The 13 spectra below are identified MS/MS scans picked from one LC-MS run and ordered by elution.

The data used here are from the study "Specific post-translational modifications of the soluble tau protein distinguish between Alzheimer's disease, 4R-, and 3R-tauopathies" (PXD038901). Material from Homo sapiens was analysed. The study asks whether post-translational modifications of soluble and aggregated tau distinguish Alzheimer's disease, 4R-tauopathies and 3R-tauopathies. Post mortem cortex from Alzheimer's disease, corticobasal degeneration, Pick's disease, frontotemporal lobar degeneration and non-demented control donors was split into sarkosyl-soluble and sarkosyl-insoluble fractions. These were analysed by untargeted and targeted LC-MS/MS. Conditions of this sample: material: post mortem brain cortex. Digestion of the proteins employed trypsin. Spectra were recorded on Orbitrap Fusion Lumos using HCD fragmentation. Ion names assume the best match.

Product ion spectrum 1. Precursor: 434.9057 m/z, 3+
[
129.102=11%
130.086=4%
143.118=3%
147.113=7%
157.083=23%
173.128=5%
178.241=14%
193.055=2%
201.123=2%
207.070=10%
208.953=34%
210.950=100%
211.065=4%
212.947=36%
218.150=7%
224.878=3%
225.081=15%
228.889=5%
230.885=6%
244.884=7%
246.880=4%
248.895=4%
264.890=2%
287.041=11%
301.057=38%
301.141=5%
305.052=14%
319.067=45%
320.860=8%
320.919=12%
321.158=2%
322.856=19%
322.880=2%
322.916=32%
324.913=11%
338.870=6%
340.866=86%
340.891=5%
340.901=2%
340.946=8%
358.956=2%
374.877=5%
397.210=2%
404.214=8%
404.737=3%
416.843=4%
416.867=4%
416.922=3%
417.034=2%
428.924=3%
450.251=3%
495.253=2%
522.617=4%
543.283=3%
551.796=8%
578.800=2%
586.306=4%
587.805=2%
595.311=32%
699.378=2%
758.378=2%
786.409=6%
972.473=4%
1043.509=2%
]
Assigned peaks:
- 147.11: y_1 +K
- 218.15: y_2 +A
- 404.21: y_4 +GE
- 495.25: y_9^2+
- 551.80: y_10^2+ +I
- 595.31: y_11^2+ +S
- 397.21: y_11^3+
- 201.12: b_2 +LS
- 450.25: b_8^2+
- 543.28: b_10^2+ +GE
- 578.80: b_11^2+ +A
- 129.10: y_1-18
- 130.09: y_1-17
- 972.47: y_9-17
- 586.31: y_11-18^2+
- 173.13: a_2
First choice: LSIRKEGDGEAK
Confidence: 0.90
Elemental formula: C54H95N17O20
Monoisotopic mass: 1301.6939 Da
Share of listed intensity explained: 14%
Order not fixed by the main ion series: R4-D8, G9-E10

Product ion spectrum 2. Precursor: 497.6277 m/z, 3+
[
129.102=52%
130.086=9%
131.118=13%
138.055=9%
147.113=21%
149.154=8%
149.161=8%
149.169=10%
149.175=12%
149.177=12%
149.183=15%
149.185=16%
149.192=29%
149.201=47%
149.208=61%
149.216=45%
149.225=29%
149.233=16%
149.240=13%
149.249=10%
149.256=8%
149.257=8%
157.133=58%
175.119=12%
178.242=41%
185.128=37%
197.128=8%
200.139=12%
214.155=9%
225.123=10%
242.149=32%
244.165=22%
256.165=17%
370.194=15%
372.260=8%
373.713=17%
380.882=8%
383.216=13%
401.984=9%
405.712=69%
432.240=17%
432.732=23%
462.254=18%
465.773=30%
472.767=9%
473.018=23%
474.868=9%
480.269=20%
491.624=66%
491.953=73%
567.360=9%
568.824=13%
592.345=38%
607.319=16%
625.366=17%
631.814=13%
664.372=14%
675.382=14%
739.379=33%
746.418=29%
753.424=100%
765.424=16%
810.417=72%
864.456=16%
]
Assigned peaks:
- 147.11: y_1 +K
- 765.42: y_7
- 383.22: y_7^2+
- 568.82: y_10^2+ +KDK
- 625.37: y_11^2+ +L
- 242.15: b_2 +QL
- 129.10: y_1-18
- 130.09: y_1-17
- 225.12: b_2-17
- 664.37: b_12-17^2+
- 214.16: a_2
- 491.62: parent-18^3+
- 491.95: parent-17^3+
First choice: QLLKDKPEHVGVK
Confidence: 0.90
Elemental formula: C67H115N19O19
Monoisotopic mass: 1489.8617 Da
Share of listed intensity explained: 22%
Order not fixed by the main ion series: Q1-L2, K4-K6, P7-V12
Likely also present: ALAM[Oxidation]GYKPK/2 at m/z 497.77, with b_2 185.13, y_2 244.17, b_3 256.17, y_3 372.26, y_5 592.35, y_6 739.38, y_7 810.42

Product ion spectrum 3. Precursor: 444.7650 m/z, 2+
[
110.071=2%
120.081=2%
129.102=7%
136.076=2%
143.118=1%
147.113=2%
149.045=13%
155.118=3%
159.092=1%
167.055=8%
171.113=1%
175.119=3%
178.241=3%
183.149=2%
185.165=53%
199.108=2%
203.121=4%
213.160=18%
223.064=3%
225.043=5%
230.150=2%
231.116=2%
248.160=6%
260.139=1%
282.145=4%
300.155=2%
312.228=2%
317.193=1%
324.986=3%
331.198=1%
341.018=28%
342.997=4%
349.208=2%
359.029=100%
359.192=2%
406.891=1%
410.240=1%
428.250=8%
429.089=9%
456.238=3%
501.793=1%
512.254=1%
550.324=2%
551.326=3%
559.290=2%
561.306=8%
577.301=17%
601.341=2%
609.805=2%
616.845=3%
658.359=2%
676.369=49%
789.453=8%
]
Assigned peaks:
- 147.11: y_1 +K
- 248.16: y_2 +T
- 349.21: y_3 +T
- 577.30: y_5 +MP
- 676.37: y_6 +V
- 789.45: y_7 +I
- 213.16: b_2 +VI
- 312.23: b_3 +V
- 129.10: y_1-18
- 230.15: y_2-18
- 331.20: y_3-18
- 428.25: y_4-18
- 559.29: y_5-18
- 658.36: y_6-18
- 185.17: a_2
- 171.11: int PT-28
- 199.11: int PT
- 203.12: int VM-28
- 231.12: int VM
- 282.15: int PTT-18
- 300.16: int PTT
First choice: VIVMPTTK
Confidence: 0.99
Elemental formula: C40H73N9O11S
Monoisotopic mass: 887.5150 Da
Share of listed intensity explained: 46%
Order not fixed by the main ion series: M4-P5

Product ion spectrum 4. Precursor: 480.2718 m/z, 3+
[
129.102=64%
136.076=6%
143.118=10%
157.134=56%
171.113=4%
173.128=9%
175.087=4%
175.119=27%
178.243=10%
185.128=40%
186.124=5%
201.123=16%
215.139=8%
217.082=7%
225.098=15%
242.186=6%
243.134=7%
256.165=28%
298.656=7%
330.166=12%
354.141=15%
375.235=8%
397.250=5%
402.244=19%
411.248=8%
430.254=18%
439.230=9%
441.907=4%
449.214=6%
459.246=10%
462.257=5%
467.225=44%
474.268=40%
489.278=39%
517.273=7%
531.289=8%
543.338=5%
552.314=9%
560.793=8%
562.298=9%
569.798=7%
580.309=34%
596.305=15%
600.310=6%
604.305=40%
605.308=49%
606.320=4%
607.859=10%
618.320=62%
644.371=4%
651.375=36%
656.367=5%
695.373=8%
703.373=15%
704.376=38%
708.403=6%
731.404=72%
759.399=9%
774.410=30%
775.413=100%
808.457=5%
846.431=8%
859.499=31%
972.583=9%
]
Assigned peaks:
- 175.12: y_1 +R
- 375.24: y_3 +SI
- 489.28: y_4 +N
- 618.32: y_5 +E
- 731.40: y_6 +L
- 859.50: y_7 +K
- 430.25: y_7^2+
- 972.58: y_8 +I
- 543.34: y_9^2+ +I
- 607.86: y_10^2+ +E
- 651.38: y_11^2+ +S
- 225.10: b_2 +HS
- 354.14: b_3 +E
- 467.23: b_4 +I
- 580.31: b_5 +I
- 708.40: b_6 +K
- 411.25: b_7^2+ +L
- 600.31: y_5-18
- 449.21: b_4-18
- 562.30: b_5-18
- 402.24: b_7-18^2+
- 439.23: a_4
- 552.31: a_5
- 474.27: parent-18^3+
- 173.13: int SI-28
- 201.12: int SI
- 215.14: int EI-28
- 217.08: int SE
- 242.19: int IK
- 243.13: int EI
- 330.17: int SEI
First choice: HSEIIKLENSIR
Confidence: 0.99
Elemental formula: C62H107N19O20
Monoisotopic mass: 1437.7940 Da
Share of listed intensity explained: 49%
Order not fixed by the main ion series: S10-I11
Likely also present: ALAVSDLNR/2 at m/z 479.77, with b_2 185.13, b_3 256.17, y_4 517.27, y_5 604.31, y_6 703.37, y_7 774.41

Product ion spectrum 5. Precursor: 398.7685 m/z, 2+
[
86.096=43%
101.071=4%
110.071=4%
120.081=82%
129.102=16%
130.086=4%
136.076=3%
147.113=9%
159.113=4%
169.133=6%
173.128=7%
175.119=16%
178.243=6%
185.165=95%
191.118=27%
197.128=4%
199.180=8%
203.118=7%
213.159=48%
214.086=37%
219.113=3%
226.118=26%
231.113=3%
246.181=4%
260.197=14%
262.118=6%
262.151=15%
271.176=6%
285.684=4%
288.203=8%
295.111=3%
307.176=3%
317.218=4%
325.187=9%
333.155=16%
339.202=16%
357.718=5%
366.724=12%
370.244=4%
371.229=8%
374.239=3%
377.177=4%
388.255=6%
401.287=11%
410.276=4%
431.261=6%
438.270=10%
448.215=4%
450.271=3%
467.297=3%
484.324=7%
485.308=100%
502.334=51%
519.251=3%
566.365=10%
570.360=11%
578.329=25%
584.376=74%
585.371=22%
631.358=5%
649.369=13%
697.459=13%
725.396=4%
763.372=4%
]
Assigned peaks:
- 147.11: y_1 +K
- 260.20: y_2 +L
- 388.26: y_3 +Q
- 485.31: y_4 +P
- 584.38: y_5 +V
- 697.46: y_6 +I
- 213.16: b_2 +VI
- 129.10: y_1-18
- 130.09: y_1-17
- 370.24: y_3-18
- 371.23: y_3-17
- 467.30: y_4-18
- 185.17: a_2
- 169.13: int VP-28
- 197.13: int VP
- 226.12: int PQ
- 325.19: int VPQ
- 339.20: int PQL
- 438.27: int IVPQ
- 86.10: imm L/I
- 101.07: imm Q
First choice: VIVPQLK
Confidence: 0.99
Elemental formula: C38H69N9O9
Monoisotopic mass: 795.5218 Da
Share of listed intensity explained: 52%
Order not fixed by the main ion series: none

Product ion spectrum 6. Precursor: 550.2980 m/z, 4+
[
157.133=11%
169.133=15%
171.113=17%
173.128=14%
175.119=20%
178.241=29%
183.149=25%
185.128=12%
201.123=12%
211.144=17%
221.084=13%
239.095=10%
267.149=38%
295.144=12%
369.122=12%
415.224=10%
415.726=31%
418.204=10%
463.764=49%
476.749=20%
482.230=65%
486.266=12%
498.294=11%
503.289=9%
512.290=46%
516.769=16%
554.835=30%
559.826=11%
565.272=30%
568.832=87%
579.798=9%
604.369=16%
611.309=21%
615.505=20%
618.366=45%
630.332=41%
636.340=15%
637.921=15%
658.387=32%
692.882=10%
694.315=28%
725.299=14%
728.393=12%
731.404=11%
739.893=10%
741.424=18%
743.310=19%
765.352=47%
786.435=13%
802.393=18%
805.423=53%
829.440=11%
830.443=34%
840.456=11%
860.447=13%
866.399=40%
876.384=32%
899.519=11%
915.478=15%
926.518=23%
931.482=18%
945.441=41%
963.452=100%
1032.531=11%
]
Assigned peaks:
- 175.12: y_1 +R
- 418.20: y_3 +QD
- 565.27: y_4 +F
- 694.32: y_5 +E
- 765.35: y_6 +A
- 866.40: y_7 +T
- 963.45: y_8 +P
- 482.23: y_8^2+
- 926.52: b_9
- 463.76: b_9^2+
- 512.29: b_10^2+ +P
- 568.83: b_11^2+ +I
- 618.37: b_12^2+ +V
- 945.44: y_8-18
- 579.80: y_10-17^2+
- 860.45: y_16-18^2+
- 503.29: b_10-18^2+
- 559.83: b_11-18^2+
- 183.15: int IP-28
- 211.14: int IP
First choice: KFGKHGGTIPIVPTAEFQDR
Confidence: 0.99
Elemental formula: C100H156N28O28
Monoisotopic mass: 2197.1644 Da
Share of listed intensity explained: 47%
Order not fixed by the main ion series: K1-I9, Q18-D19

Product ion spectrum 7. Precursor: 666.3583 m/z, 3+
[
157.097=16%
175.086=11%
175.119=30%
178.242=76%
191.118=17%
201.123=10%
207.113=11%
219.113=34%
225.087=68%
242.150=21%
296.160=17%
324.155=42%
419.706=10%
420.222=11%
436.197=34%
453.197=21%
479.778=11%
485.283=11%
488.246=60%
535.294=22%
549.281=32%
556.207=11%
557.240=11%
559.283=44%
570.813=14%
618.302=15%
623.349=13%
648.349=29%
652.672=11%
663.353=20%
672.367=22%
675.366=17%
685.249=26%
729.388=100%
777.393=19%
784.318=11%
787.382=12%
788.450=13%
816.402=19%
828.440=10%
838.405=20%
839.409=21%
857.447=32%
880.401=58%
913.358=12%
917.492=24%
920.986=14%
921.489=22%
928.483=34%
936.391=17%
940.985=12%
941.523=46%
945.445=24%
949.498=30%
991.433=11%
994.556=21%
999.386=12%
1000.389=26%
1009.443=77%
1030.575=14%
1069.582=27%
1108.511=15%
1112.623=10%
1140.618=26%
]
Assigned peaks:
- 175.12: y_1 +R
- 488.25: y_4 +PSE
- 559.28: y_5 +A
- 672.37: y_6 +L
- 729.39: y_7 +G
- 857.45: y_8 +Q
- 928.48: y_9 +A
- 920.99: y_17^2+
- 949.50: y_18^2+ +G
- 157.10: b_2 +VG
- 618.30: b_6
- 828.44: b_8 +PL
- 941.52: b_9 +L
- 1069.58: b_10 +Q
- 535.29: b_10^2+
- 1140.62: b_11 +A
- 570.81: b_11^2+
- 663.35: b_13^2+ +QG
- 420.22: y_8-18^2+
- 940.99: y_18-17^2+
- 1112.62: a_11
- 242.15: int GLA
- 921.49: y_17^2+ M+1
First choice: VGSSMRPLLQAQGLAPSER
Confidence: 0.99
Elemental formula: C84H145N27O27S
Monoisotopic mass: 1996.0524 Da
Share of listed intensity explained: 40%
Order not fixed by the main ion series: S3-R6, P7-L8, P16-E18

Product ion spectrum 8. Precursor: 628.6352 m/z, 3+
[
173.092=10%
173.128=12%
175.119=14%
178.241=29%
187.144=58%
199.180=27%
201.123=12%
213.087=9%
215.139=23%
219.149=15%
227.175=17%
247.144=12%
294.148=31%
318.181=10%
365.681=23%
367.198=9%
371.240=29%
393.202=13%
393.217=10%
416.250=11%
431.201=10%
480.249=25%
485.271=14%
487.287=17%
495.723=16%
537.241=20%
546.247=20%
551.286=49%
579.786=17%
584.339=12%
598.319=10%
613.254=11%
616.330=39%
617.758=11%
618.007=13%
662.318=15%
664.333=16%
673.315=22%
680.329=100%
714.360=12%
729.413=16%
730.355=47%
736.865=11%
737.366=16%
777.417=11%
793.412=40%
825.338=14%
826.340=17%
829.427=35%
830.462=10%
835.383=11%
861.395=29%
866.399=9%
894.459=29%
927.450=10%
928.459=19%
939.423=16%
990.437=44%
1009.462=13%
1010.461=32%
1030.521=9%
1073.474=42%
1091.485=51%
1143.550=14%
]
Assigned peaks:
- 294.15: y_2 +M[Oxidation]K
- 393.22: y_3 +V
- 480.25: y_4 +S
- 551.29: y_5 +A
- 680.33: y_6 +E
- 793.41: y_7 +I
- 894.46: y_8 +T
- 835.38: y_14^2+
- 215.14: b_2 +TI
- 371.24: b_3 +R
- 730.36: b_6 +PM[Oxidation]D
- 365.68: b_6^2+
- 861.40: b_7 +M
- 431.20: b_7^2+
- 990.44: b_8 +E
- 495.72: b_8^2+
- 1091.49: b_9 +T
- 546.25: b_9^2+
- 416.25: y_4-64
- 487.29: y_5-64
- 616.33: y_6-64
- 662.32: y_6-18
- 729.41: y_7-64
- 830.46: y_8-64
- 1073.47: b_9-18
- 537.24: b_9-18^2+
- 187.14: a_2
First choice: TIRPM[Oxidation]DMETIEASVM[Oxidation]K
Confidence: 0.95
Elemental formula: C77H134N20O28S3
Monoisotopic mass: 1882.8839 Da
Share of listed intensity explained: 59%
Order not fixed by the main ion series: T1-I2, P4-D6, M15-K16

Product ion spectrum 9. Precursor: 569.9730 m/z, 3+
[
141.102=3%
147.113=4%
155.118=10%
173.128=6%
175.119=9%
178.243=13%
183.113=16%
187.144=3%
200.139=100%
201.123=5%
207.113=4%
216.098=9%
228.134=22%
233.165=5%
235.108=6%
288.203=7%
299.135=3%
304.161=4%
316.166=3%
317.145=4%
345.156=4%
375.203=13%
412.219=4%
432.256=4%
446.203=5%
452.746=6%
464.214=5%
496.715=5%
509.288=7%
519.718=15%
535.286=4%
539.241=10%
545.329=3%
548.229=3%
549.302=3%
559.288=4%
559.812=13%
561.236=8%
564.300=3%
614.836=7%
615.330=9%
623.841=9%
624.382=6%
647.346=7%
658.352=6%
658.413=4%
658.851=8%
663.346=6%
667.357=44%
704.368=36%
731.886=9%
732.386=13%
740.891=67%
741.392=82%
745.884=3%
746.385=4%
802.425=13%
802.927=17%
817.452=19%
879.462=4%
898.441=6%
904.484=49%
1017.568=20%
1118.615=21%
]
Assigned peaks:
- 175.12: y_1 +R
- 304.16: y_2 +E
- 432.26: y_3 +K
- 647.35: y_5 +SQ
- 704.37: y_6 +G
- 817.45: y_7 +L
- 904.48: y_8 +S
- 452.75: y_8^2+
- 1017.57: y_9 +L
- 509.29: y_9^2+
- 1118.62: y_10 +T
- 559.81: y_10^2+
- 623.84: y_11^2+ +Q
- 667.36: y_12^2+ +S
- 740.89: y_13^2+ +F
- 228.13: b_2 +NL
- 375.20: b_3 +F
- 614.84: y_11-18^2+
- 615.33: y_11-17^2+
- 658.35: y_12-18^2+
- 731.89: y_13-18^2+
- 200.14: a_2
- 564.30: parent-17^3+
- 173.13: int LS-28
- 183.11: int LS-18
- 201.12: int LS
- 207.11: int FS-28
- 216.10: int SQ
- 235.11: int FS
- 299.14: int SQT-18
- 317.15: int SQT
- 464.21: int FSQT
- 658.85: y_12-18^2+ M+1
- 732.39: y_13-18^2+ M+1
- 741.39: y_13^2+ M+1
First choice: NLFSQTLSLGSQKER
Confidence: 0.99
Elemental formula: C73H122N22O25
Monoisotopic mass: 1706.8951 Da
Share of listed intensity explained: 78%
Order not fixed by the main ion series: N1-L2, S11-Q12

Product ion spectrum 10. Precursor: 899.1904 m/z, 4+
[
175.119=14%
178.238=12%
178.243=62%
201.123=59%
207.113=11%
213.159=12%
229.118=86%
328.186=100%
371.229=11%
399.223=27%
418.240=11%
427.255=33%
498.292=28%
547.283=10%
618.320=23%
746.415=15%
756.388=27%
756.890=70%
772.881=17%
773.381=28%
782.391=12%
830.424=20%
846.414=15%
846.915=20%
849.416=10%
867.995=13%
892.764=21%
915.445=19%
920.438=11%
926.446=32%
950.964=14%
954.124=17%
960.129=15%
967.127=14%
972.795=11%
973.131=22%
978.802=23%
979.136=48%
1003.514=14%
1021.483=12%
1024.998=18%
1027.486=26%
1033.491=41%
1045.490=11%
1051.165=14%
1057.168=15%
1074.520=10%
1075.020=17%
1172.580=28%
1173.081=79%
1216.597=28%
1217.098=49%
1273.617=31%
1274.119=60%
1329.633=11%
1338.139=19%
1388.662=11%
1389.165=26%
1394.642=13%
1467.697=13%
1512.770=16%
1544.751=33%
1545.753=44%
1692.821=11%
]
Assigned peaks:
- 175.12: y_1 +R
- 418.24: y_4 +SVG
- 547.28: y_5 +E
- 618.32: y_6 +A
- 746.42: y_7 +K
- 1003.51: y_9 +EQ
- 1544.75: y_14
- 772.88: y_14^2+
- 846.41: y_15^2+ +F
- 1074.52: y_19^2+
- 1172.58: y_21^2+ +PV
- 229.12: b_2 +DL
- 328.19: b_3 +V
- 427.26: b_4 +V
- 498.29: b_5 +A
- 1329.63: b_13-18
- 201.12: a_2
- 773.38: y_14^2+ M+1
- 846.92: y_15^2+ M+1
- 1075.02: y_19^2+ M+1
- 1545.75: y_14 M+1
First choice: DLVVAYGTTENSPVTFAHFPEDTVEQKAESVGR
Confidence: 0.90
Elemental formula: C158H241N41O55
Monoisotopic mass: 3592.7322 Da
Share of listed intensity explained: 37%
Order not fixed by the main ion series: D1-L2, Y6-S12, P13-V14, T15-H18, P20-V24, E25-Q26, S30-G32

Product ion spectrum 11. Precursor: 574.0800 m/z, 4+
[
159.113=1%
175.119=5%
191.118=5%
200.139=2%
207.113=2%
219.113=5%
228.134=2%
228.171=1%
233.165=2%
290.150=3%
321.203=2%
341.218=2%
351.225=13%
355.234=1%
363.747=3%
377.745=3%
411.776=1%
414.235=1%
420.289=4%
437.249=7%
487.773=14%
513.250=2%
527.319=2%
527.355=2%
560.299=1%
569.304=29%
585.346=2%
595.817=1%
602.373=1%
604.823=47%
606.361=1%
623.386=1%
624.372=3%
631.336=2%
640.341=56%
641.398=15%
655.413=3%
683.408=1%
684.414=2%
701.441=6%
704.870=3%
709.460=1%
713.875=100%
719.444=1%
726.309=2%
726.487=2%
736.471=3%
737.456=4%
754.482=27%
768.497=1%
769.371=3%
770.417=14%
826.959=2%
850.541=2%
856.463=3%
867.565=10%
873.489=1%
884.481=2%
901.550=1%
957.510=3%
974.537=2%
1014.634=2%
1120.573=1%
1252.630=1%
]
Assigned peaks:
- 175.12: y_1 +R
- 602.37: y_5
- 701.44: y_6 +V
- 351.23: y_6^2+
- 873.49: y_8 +GD
- 437.25: y_8^2+
- 974.54: y_9 +T
- 487.77: y_9^2+
- 569.30: y_10^2+ +Y
- 604.82: y_11^2+ +A
- 640.34: y_12^2+ +A
- 713.88: y_13^2+ +F
- 770.42: y_14^2+ +L
- 826.96: y_15^2+ +L
- 228.17: b_2 +VK
- 527.36: b_5 +SVI
- 641.40: b_6 +N
- 321.20: b_6^2+
- 754.48: b_7 +L
- 377.75: b_7^2+
- 867.57: b_8 +L
- 1014.63: b_9 +F
- 585.35: y_5-17
- 684.41: y_6-17
- 856.46: y_8-17
- 957.51: y_9-17
- 1120.57: y_10-17
- 560.30: y_10-18^2+
- 595.82: y_11-18^2+
- 631.34: y_12-18^2+
- 704.87: y_13-18^2+
- 623.39: b_6-18
- 624.37: b_6-17
- 736.47: b_7-18
- 737.46: b_7-17
- 850.54: b_8-17
- 726.49: a_7
- 191.12: int FA-28
- 200.14: int IN-28
- 219.11: int FA
- 228.13: int IN
- 290.15: int FAA
- 341.22: int INL
- 414.24: int SVIN
First choice: VKSVINLLFAAYTGDVSALRR
Confidence: 0.99
Elemental formula: C104H173N29O29
Monoisotopic mass: 2292.2954 Da
Share of listed intensity explained: 92%
Order not fixed by the main ion series: V1-K2, S3-I5, G14-D15, S17-R20

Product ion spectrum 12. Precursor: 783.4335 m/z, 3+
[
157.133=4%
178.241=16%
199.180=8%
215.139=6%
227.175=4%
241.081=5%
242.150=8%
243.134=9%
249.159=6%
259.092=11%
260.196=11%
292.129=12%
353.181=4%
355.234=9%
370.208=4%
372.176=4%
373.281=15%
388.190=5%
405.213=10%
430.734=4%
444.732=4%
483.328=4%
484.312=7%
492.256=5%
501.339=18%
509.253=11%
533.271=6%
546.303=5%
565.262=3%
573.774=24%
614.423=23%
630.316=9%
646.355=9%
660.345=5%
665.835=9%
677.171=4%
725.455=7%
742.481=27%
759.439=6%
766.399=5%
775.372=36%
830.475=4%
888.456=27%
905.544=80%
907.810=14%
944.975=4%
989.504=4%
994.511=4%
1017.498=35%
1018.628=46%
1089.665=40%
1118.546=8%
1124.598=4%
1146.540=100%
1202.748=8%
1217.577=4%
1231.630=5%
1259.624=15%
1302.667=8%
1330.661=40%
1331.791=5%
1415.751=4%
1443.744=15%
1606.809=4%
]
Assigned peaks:
- 260.20: y_2 +LK
- 373.28: y_3 +L
- 501.34: y_4 +Q
- 614.42: y_5 +I
- 742.48: y_6 +Q
- 905.54: y_7 +Y
- 1018.63: y_8 +L
- 1089.67: y_9 +A
- 1202.75: y_10 +L
- 1331.79: y_11 +E
- 546.30: b_4
- 660.35: b_5 +N
- 775.37: b_6 +D
- 388.19: b_6^2+
- 888.46: b_7 +L
- 444.73: b_7^2+
- 1017.50: b_8 +E
- 509.25: b_8^2+
- 1146.54: b_9 +E
- 573.77: b_9^2+
- 1259.62: b_10 +L
- 630.32: b_10^2+
- 1330.66: b_11 +A
- 665.84: b_11^2+
- 1443.74: b_12 +L
- 1606.81: b_13 +Y
- 483.33: y_4-18
- 484.31: y_4-17
- 725.46: y_6-17
- 565.26: b_9-17^2+
- 989.50: a_8
- 1118.55: a_9
- 1231.63: a_10
- 1302.67: a_11
- 1415.75: a_12
- 199.18: int LL-28
- 215.14: int LE-28
- 227.18: int LL
- 241.08: int EE-18
- 242.15: int QI
- 243.13: int LE
- 259.09: int EE
- 292.13: int YQ
- 355.23: int IQL
- 370.21: int QIQ
- 372.18: int LEE
- 405.21: int LYQ
- 533.27: int YQIQ
First choice: FRLENDLEELALYQIQLLK
Confidence: 0.99
Elemental formula: C108H174N26O32
Monoisotopic mass: 2347.2787 Da
Share of listed intensity explained: 89%
Order not fixed by the main ion series: F1-E4, L18-K19

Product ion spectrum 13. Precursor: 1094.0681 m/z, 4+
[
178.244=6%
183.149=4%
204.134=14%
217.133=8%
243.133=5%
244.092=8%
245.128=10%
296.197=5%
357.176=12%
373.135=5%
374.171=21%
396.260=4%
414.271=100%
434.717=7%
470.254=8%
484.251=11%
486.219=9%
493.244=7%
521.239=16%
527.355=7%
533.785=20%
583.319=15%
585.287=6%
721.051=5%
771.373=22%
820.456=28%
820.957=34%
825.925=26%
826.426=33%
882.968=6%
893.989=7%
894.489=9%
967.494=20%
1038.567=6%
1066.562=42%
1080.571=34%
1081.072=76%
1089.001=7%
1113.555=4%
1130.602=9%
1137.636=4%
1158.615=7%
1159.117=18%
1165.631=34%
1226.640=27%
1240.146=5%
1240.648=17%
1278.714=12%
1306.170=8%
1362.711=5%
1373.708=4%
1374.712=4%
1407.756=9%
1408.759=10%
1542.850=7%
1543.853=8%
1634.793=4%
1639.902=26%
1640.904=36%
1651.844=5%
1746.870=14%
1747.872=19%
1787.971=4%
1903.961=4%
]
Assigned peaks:
- 204.13: y_2 +GK
- 414.27: y_4 +PI
- 527.36: y_5 +I
- 1542.85: y_14
- 1639.90: y_15 +P
- 820.46: y_15^2+
- 893.99: y_16^2+ +F
- 1080.57: y_19^2+ +PFE
- 1158.62: y_21^2+ +GV
- 1240.15: y_22^2+ +Y
- 771.37: b_7
- 434.72: b_8^2+ +P
- 967.49: b_9 +V
- 484.25: b_9^2+
- 1066.56: b_10 +V
- 533.79: b_10^2+
- 1165.63: b_11 +V
- 583.32: b_11^2+
- 1278.71: b_12 +L
- 1407.76: b_13 +E
- 825.93: b_15^2+ +NE
- 396.26: y_4-18
- 1038.57: a_10
- 1137.64: a_11
- 217.13: int PF-28
- 243.13: int LE
- 244.09: int EN
- 245.13: int PF
- 296.20: int PVV
- 357.18: int LEN
- 373.14: int ENE
- 374.17: int ELM
- 486.22: int LENE
- 521.24: int PFEF
- 820.96: y_15^2+ M+1
- 826.43: b_15^2+ M+1
- 894.49: y_16^2+ M+1
- 1081.07: y_19^2+ M+1
- 1408.76: b_13 M+1
- 1543.85: y_14 M+1
- 1640.90: y_15 M+1
First choice: SAIRDNNPVVVLENELMYGVPFEFPPEAQSKDFLIPIGK
Confidence: 0.90
Elemental formula: C201H310N48O59S
Monoisotopic mass: 4372.2453 Da
Share of listed intensity explained: 80%
Order not fixed by the main ion series: S1-N7, N14-E15, L16-M17, G19-V20, P21-E23, P26-L34, P36-I37, G38-K39